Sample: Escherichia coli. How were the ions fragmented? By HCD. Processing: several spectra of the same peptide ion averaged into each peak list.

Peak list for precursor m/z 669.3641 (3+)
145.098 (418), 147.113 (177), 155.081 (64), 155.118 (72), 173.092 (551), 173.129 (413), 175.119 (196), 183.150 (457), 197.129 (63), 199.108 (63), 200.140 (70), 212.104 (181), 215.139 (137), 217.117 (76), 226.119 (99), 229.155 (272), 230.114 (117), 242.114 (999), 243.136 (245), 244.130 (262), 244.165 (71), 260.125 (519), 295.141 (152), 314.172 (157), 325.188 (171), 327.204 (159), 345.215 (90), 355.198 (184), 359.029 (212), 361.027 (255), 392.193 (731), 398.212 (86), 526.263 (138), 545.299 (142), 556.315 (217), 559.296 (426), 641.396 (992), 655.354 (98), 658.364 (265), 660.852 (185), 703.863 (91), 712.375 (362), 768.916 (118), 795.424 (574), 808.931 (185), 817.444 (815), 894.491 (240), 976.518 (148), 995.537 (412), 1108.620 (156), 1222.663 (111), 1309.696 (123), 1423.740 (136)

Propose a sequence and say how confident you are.
TASIPINSNLTVHVGNNVR - 99%

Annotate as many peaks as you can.
175.119 y1; 559.296 y5; 658.364 y6; 795.424 y7; 398.212 y7 2+; 894.491 y8; 995.537 y9; 1108.620 y10; 1222.663 y11; 1309.696 y12; 655.354 y12 2+; 1423.740 y13; 712.375 y13 2+; 768.916 y14 2+; 817.444 y15 2+; 173.092 b2; 260.125 b3; 703.863 y13-NH3 2+; 808.931 y15-NH3 2+; 155.081 b2-H2O; 242.114 b3-H2O; 355.198 b4-H2O; 145.098 a2; 197.129 internal LT-H2O; 215.139 internal LT; 325.188 internal PIN; 526.263 internal PINSN